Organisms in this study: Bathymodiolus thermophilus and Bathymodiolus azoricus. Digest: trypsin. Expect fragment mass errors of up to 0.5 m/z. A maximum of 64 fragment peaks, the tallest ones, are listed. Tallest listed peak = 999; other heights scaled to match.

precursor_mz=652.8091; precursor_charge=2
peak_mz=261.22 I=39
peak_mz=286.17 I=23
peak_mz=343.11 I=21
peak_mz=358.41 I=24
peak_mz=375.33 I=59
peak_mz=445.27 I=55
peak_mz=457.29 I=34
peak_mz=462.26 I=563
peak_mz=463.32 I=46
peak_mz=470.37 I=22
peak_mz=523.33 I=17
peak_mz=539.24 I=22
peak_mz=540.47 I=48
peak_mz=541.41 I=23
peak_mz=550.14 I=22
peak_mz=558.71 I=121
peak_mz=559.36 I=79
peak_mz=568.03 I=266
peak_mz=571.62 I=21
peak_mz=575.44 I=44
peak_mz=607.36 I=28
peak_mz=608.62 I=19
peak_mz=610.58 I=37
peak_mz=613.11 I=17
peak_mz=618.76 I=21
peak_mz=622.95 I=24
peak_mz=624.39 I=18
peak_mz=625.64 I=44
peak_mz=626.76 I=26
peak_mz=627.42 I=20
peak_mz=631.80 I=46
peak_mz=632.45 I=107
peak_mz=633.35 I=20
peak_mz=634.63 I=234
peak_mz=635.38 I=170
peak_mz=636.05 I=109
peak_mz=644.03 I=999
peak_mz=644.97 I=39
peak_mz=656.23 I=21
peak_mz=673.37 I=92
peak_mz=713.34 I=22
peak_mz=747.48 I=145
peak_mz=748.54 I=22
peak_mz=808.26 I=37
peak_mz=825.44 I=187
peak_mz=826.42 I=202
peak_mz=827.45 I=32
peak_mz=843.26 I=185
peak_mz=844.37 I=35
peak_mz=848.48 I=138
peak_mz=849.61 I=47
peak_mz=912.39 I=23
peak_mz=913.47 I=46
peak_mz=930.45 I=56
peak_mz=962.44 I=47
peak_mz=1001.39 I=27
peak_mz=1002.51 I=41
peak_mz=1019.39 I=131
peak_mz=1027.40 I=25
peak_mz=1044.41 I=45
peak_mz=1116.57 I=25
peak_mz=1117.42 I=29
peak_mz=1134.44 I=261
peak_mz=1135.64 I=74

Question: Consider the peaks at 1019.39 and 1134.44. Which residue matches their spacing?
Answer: Gap 115.05: aspartate (D), residue mass 115.03.

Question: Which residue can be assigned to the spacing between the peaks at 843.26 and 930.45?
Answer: That is a gap of 87.19, so it matches serine (S) (residue mass 87.03).

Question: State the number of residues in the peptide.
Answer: Peptide length = 13 residues.

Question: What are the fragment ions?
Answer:
m/z 261.22: y2+
m/z 286.17: b3+
m/z 343.11: b4+
m/z 375.33: y3+
m/z 445.27: y4-NH3+
m/z 457.29: b5+
m/z 462.26: y4+
m/z 463.32: y4+ 13C
m/z 568.03: y11++
m/z 575.44: y5+
m/z 632.45: y6+
m/z 633.35: y6+ 13C
m/z 644.03: prec-H2O++
m/z 656.23: b7-NH3+
m/z 673.37: b7+
m/z 713.34: b8-NH3+
m/z 747.48: y7+
m/z 748.54: y7+ 13C
m/z 825.44: b9-H2O+
m/z 826.42: b9-NH3+
m/z 827.45: b9-NH3+ 13C
m/z 843.26: b9+
m/z 844.37: b9+ 13C
m/z 848.48: y8+
m/z 849.61: y8+ 13C
m/z 912.39: b10-H2O+
m/z 913.47: b10-NH3+
m/z 930.45: b10+
m/z 962.44: y9+
m/z 1002.51: y10-NH3+
m/z 1019.39: y10+
m/z 1027.40: b11-NH3+
m/z 1044.41: b11+
m/z 1116.57: y11-H2O+
m/z 1134.44: y11+
m/z 1135.64: y11+ 13C

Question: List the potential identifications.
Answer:
1. AVDGNTDGISNNK 0.99